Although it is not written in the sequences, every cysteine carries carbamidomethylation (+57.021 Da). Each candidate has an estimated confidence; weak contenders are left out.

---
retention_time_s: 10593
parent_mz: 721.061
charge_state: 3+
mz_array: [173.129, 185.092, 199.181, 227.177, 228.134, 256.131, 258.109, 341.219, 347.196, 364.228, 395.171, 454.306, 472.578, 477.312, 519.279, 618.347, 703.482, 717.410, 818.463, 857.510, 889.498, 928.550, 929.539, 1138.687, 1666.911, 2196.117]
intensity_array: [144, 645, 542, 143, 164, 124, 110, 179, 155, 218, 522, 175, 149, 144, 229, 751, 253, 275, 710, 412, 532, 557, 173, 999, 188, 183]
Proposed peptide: LINLVDWAEAFATVVTAAEK, fairly high, 90%
Elemental formula: C100H157N23O30 | Share of listed intensity explained: 44% | Bonds covered: 9 of 19 | Protein match: Origin recognition complex subunit 3 (Orc3, Q9JK30) | Species: Mus musculus | Termini: one end was not made by the enzyme | Stretches of unproven order: V5-F11, T16-A17, A18-K20
Marked peaks: 618.347 y6 | 818.463 y8 | 199.181 a2 | 889.498 y9 | 717.410 y7 | 519.279 y5 | 341.219 b3 | 454.306 b4 | 228.134 internal IN | 347.196 y3 | 227.177 b2

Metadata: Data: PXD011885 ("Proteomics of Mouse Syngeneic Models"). Sample source (organism): Mus musculus. Recorded for this sample: strain: A20; tumor type: B cell lymphoma; extract: membrane-enriched fraction. The peptides result from digestion with trypsin. Note that the data were acquired on Q Exactive with HCD fragmentation.